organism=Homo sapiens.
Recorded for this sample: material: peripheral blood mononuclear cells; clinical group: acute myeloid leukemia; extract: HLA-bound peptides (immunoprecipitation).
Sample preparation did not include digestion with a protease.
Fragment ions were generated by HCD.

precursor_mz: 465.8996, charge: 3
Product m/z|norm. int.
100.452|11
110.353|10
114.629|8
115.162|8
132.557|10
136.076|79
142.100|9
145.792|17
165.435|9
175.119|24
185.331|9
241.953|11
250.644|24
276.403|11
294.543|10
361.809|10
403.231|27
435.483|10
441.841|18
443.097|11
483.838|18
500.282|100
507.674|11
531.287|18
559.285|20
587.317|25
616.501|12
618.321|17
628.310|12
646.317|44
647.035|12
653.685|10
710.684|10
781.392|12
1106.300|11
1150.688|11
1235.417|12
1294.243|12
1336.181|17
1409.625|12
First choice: DSRSLSYSPVER [99%]
Theoretical neutral mass: 1394.6790 Da | Cleavages seen: 6 of 11 | Protein's organism: Homo sapiens | Order not fixed by the main ion series: D1-L5, V10-E11
Peak assignments:
m/z 136.076: imm(Y)
m/z 175.119: y1
m/z 250.644: y4^2
m/z 403.231: y3
m/z 500.282: y4
m/z 531.287: a5
m/z 559.285: b5
m/z 587.317: y5
m/z 618.321: a6
m/z 628.310: b6-H2O
m/z 646.317: b6